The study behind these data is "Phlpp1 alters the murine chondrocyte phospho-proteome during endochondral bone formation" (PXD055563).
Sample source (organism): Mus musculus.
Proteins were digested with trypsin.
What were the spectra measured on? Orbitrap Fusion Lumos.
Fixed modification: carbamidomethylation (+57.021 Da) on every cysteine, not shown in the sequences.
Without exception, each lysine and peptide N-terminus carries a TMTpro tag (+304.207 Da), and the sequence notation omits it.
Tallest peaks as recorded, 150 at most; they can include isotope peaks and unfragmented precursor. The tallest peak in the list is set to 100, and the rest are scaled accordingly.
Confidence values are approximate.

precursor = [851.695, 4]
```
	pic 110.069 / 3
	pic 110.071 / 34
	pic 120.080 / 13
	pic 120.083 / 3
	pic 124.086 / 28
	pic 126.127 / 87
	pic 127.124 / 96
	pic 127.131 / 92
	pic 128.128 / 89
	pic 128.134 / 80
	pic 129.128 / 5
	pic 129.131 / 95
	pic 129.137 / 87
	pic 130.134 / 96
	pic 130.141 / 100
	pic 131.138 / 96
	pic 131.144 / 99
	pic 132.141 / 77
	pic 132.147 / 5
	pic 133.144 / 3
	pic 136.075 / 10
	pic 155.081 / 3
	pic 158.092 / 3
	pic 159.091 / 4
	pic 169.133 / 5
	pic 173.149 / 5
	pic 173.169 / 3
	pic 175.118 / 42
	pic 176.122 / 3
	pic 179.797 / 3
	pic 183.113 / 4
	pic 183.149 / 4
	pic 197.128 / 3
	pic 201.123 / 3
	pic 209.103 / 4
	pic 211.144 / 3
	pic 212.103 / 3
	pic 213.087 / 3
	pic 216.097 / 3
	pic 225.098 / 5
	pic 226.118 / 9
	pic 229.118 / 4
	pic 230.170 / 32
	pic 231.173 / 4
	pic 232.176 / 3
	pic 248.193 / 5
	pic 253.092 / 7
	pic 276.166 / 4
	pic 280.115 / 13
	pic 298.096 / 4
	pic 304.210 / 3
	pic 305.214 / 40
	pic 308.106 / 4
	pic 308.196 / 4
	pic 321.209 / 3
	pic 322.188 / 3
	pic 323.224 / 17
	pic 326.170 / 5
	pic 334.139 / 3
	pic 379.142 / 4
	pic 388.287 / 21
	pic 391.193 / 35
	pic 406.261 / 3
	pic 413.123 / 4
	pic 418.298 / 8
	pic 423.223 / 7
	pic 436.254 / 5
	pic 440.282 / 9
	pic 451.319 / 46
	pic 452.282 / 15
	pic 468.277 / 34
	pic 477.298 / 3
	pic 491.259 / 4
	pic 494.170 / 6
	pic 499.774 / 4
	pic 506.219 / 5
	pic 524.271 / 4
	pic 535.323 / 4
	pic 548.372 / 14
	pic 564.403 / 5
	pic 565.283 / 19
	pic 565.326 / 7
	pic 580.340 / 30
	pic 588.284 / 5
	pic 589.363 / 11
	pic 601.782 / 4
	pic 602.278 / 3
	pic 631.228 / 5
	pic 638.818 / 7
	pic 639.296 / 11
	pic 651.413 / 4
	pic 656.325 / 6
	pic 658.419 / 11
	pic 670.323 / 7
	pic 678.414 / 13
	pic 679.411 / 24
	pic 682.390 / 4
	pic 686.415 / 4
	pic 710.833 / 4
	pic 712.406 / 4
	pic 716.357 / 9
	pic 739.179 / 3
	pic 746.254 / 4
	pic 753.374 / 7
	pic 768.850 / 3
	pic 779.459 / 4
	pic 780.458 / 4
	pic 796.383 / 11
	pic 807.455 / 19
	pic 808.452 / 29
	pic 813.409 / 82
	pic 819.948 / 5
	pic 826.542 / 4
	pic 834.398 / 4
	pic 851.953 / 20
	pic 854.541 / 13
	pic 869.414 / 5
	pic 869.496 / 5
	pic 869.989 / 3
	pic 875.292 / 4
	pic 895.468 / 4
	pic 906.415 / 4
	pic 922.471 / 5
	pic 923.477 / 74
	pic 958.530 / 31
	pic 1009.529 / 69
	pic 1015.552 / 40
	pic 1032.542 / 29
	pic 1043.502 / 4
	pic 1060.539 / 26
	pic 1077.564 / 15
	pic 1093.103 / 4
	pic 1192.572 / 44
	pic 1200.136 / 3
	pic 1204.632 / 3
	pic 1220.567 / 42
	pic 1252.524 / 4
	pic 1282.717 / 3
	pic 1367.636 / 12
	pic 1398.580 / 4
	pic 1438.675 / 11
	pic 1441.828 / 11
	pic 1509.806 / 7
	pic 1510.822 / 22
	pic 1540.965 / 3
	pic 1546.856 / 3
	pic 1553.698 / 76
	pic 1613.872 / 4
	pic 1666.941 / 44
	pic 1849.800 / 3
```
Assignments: 175.118: y1 | 391.193: y3 | 506.219: y4 | 716.357: y6 | 813.409: y7 | 1009.529: y9 | 1441.828: y10 | 1666.941: y12 | 869.496: y13++ | 452.282: b1 | 580.340: b2 | 679.411: b3 | 808.452: b4 | 923.477: b5 | 1060.539: b6 | 1220.567: b7 | 1367.636: b8 | 1438.675: b9 | 1553.698: b10 | 869.414: b12++ | 158.092: y1-NH3 | 796.383: y7-NH3 | 1043.502: b6-NH3 | 601.782: b7-H2O++ | 710.833: b9-H2O++ | 651.413: a3 | 780.458: a4 | 1032.542: a6 | 1192.572: a7 | 169.133: PV-CO internal | 183.149: PL-CO internal | 197.128: PV internal | 201.123: VE-CO internal | 211.144: PL internal | 225.098: DH-CO internal | 226.118: PQ internal | 229.118: VE internal | 253.092: DH internal | 298.096: HC internal | 308.106: CF internal | 308.196: PPL internal | 326.170: PLD internal | 334.139: FAD internal | 379.142: CFA internal | 413.123: DHC internal | 423.223: PPLD internal | 494.170: CFAD internal | 524.271: PPLDT internal | 639.296: PPLDTD internal | 658.419: PQK internal | 854.541: PQKPV internal | 110.071: imm(H) | 120.080: imm(F) | 305.214: intact tag | 126.127: tag reporter | 127.124: tag reporter | 127.131: tag reporter | 128.128: tag reporter | 128.134: tag reporter | 129.128: tag reporter | 129.131: tag reporter | 129.137: tag reporter | 130.134: tag reporter | 130.141: tag reporter | 131.138: tag reporter | 131.144: tag reporter | 132.141: tag reporter | 132.147: tag reporter | 133.144: tag reporter | 176.122: y1 isotope
ID: FQVEDHCFADLAPQKPVPPLDTDR
Posterior probability: 0.99
Molecular formula: C140[13C]14H237N35[15N]4O45S; Theoretical neutral mass: 3402.7528 Da; From protein: DNA polymerase delta subunit 2 (Pold2, O35654); Species: Mus musculus